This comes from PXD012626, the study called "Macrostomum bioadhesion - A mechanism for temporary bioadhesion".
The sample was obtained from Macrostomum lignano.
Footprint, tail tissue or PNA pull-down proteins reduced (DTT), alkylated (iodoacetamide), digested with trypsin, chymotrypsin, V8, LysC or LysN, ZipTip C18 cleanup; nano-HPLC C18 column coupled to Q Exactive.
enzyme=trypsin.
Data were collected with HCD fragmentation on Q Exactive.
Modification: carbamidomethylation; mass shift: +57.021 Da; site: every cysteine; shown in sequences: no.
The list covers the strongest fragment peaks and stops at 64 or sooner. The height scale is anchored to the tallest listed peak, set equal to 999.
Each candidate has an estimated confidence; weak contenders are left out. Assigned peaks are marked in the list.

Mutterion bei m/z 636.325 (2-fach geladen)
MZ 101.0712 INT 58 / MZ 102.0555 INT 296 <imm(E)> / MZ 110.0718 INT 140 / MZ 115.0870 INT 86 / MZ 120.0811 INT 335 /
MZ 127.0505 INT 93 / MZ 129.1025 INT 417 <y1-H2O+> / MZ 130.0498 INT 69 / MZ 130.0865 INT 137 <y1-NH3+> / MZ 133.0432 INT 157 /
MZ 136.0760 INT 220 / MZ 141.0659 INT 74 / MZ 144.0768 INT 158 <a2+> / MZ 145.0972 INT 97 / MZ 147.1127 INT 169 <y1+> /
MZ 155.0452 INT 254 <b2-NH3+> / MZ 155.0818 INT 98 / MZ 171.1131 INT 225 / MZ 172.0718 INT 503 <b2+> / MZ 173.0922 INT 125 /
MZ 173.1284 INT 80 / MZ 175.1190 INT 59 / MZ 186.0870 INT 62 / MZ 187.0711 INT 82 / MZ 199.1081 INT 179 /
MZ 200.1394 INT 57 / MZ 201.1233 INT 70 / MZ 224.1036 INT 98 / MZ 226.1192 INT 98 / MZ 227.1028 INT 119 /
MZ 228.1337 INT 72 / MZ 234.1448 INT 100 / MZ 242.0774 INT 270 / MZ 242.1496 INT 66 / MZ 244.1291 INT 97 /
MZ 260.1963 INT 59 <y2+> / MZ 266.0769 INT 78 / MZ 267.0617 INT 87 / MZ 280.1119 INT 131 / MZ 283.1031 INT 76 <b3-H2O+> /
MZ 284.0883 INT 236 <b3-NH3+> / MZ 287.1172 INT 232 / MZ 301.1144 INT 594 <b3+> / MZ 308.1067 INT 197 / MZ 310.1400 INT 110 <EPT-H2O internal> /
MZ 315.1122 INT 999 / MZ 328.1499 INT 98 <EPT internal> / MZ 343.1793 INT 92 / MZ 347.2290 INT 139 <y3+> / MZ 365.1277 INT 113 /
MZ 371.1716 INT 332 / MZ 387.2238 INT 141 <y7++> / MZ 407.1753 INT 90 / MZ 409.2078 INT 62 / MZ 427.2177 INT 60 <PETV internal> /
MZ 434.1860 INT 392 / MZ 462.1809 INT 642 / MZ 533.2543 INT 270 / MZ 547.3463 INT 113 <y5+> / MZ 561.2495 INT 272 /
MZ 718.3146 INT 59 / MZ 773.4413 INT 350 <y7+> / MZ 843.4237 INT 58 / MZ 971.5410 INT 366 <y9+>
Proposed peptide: NGEPTPETVSLK
Confidence in the match: confident, 99%
Chemical formula: C54H90N14O21 | Theoretical neutral mass: 1270.6405 Da | Share of listed intensity explained: 37% | Observed mass: 1270.635 Da | Order not shown by the fragments: N1-G2, P4-T5, P6-E7, T8-V9